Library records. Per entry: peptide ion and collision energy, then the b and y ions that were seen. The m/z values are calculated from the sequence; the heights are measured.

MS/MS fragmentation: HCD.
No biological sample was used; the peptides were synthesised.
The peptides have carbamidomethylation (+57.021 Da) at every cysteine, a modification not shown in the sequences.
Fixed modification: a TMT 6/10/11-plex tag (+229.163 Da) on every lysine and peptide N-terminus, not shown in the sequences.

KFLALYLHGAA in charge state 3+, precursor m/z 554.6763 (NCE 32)
161.09|10 <y(2)>
218.11|30 <y(3)>
294.22|30 <b(1)^2+>
355.17|170 <y(4)>
367.75|30 <b(2)^2+>
424.29|60 <b(3)^2+>
459.81|120 <b(4)^2+>
468.26|10 <y(5)>
516.35|520 <b(5)^2+>
597.89|1000 <b(6)^2+>
654.43|810 <b(7)^2+>
722.96|10 <b(8)^2+>
1031.70|10 <b(5)>
1194.77|20 <b(6)>
1307.85|10 <b(7)>

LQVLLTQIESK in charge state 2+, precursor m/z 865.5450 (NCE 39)
343.25|610 <b(1)>
376.28|290 <y(1)>
463.31|540 <y(2)>
471.31|1000 <b(2)>
570.38|760 <b(3)>
592.35|360 <y(3)>
683.47|730 <b(4)>
705.43|250 <y(4)>
796.55|390 <b(5)>
833.49|180 <y(5)>
897.60|180 <b(6)>
934.54|360 <y(6)>
1025.66|130 <b(7)>
1047.62|240 <y(7)>
1138.74|80 <b(8)>
1160.71|250 <y(8)>
1259.78|100 <y(9)>
1267.78|70 <b(9)>
1354.81|10 <b(10)>
1387.84|90 <y(10)>

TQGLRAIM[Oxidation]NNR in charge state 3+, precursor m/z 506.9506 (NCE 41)
175.12|740 <y(1)>
289.16|90 <y(2)>
331.22|240 <b(1)>
332.17|20 <y(5)^2+>
393.25|630 <b(5)^2+>
403.20|270 <y(3)>
428.76|270 <b(6)^2+>
459.28|300 <b(2)>
485.31|500 <b(7)^2+>
502.28|150 <y(8)^2+>
516.30|1000 <b(3)>
550.24|80 <y(4)>
558.82|60 <b(8)^2+>
594.82|20 <y(10)^2+>
615.84|70 <b(9)^2+>
629.38|370 <b(4)>
672.87|30 <b(10)^2+>
734.36|60 <y(6)>
785.48|100 <b(5)>
969.60|10 <b(7)>